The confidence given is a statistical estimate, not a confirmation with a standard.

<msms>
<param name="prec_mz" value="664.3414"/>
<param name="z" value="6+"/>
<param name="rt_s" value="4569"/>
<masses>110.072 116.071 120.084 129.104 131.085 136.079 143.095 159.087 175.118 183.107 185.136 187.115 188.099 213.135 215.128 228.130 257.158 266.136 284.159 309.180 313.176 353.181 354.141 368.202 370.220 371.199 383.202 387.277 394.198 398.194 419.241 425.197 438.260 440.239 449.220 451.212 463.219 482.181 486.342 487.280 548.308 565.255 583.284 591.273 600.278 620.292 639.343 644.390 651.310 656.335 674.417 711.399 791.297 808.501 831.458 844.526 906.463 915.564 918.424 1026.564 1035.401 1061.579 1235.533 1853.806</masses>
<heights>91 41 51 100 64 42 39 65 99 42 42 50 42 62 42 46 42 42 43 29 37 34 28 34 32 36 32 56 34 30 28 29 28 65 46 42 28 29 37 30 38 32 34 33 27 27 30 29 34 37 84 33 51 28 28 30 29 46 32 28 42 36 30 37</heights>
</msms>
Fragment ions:
110.072	immonium H
175.118	y1
257.158	y2-NH3
354.141	internal-HSE
387.277	y3
486.342	y4
639.343	b7-H2O
651.310	b13-H2O(2+)
674.417	y6
844.526	y8
915.564	y9
Putative peptide: SALNTIGAHSEHTVMIGDRMDTDVKSGLEAGLSTVLVR
Certainty: possible, 60%
Neutral mass: 3980.005 Da

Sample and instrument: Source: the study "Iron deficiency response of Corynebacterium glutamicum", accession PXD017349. The sample analysed here came from Corynebacterium glutamicum ATCC 13032. The sample: strain: ATCC 13032; genotype: wild type; material: cells; medium: glucose minimal medium; time: late exponential phase; treatment: regular iron; dose: 36 µM iron. The protease used was trypsin. Note that the instrument was TripleTOF 6600.